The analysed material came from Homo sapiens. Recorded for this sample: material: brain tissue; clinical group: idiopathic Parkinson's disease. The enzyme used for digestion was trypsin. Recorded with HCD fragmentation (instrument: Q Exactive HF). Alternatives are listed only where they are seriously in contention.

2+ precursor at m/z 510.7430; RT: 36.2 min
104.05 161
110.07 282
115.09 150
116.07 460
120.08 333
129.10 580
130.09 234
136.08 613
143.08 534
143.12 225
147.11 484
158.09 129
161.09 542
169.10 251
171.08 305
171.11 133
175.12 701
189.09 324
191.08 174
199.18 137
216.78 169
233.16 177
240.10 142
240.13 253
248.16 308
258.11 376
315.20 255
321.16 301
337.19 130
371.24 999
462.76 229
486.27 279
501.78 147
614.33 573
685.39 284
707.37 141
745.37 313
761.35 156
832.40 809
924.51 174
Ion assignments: 175.12 is y1+ +R | 371.24 is y3+ +PV | 486.27 is y4+ +D | 614.33 is y5+ +Q | 745.37 is y6+ +M | 832.40 is y7+ +S | 189.09 is b2+ +ST | 158.09 is y1-NH3+ | 171.08 is b2-H2O+ | 258.11 is b3-H2O+ | 161.09 is a2+ | 104.05 is Imm-M
ID: STSMQDPVR (prob. 99%)
Mass error: +0.8 ppm | Share of listed intensity explained: 43% | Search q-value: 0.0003 | Neutral mass: 1019.471 Da | Residues the ladder does not order: S1-T2, P7-V8